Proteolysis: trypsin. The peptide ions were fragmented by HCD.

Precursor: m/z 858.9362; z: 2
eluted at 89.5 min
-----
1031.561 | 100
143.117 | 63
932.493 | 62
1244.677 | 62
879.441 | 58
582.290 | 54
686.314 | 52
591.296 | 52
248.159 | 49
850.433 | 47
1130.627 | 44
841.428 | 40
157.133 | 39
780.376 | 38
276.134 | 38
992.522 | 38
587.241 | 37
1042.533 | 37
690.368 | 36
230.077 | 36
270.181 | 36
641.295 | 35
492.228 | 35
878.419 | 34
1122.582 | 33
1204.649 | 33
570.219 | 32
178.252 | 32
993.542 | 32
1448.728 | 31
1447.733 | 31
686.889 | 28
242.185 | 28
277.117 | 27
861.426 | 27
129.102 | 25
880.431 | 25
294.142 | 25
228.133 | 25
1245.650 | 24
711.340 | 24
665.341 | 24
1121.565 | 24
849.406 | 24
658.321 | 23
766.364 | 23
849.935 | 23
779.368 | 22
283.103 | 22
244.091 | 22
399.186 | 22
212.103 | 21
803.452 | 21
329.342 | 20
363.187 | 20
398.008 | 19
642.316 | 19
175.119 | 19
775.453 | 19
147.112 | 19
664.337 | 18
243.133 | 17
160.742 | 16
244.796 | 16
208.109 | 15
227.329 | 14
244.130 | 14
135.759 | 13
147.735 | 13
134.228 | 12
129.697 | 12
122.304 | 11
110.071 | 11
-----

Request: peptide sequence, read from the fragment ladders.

For precursor m/z 858.9362 and charge 2+: neutral mass 1715.858 Da.

y ladder, starting at 19.018 for water plus a proton, read from the C-terminus:
y1 147.112: +128.094 = K
y2 248.159: +101.047 = T
y3 363.187: +115.028 = D
y4 492.228: +129.041 = E
y5 591.296: +99.068 = V
y6 690.368: +99.072 = V
y7 803.452: +113.084 = L/I
y8 932.493: +129.041 = E
y9 1031.561: +99.068 = V
y10 1130.627: +99.066 = V
y11 1244.677: +114.050 = N
Remainder from the last y ion to MH+: 472.19 = a gap (residues unknown)

b ladder (N-terminus first), start = proton (1.007):
b2 230.077: +229.070 = a gap that could be D + N
b? 587.241: +357.164 = a gap (residues unknown)
b? 686.314: +99.073 = V

The complement of y 1244.677 lies 243.12 from b 230.077: a gap that could be D + K, or G + W, or R + S

So far the sequence reads [229.070][243.12]NVVELVVEDTK, with masses in place of the unread parts. I and L are not distinguished.

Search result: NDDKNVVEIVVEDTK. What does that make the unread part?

ND accounts for the 229.070 gap (calc. 229.070).
DK accounts for the 243.12 gap (calc. 243.122).
Its calculated mass is 1715.858 Da, and the precursor gives 1715.858.

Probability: 0.99
Peak annotations: 1031.56 y9 | 932.49 y8 | 1244.68 y11 | 686.31 b6 | 591.30 y5 | 248.16 y2 | 850.43 p-NH3 2+ | 1130.63 y10 | 587.24 b5 | 690.37 y6 | 230.08 b2 | 492.23 y4 | 570.22 b5-NH3 | 686.89 y12 2+ | 129.10 y1-H2O | 849.94 p-H2O 2+ | 803.45 y7 | 363.19 y3 | 147.11 y1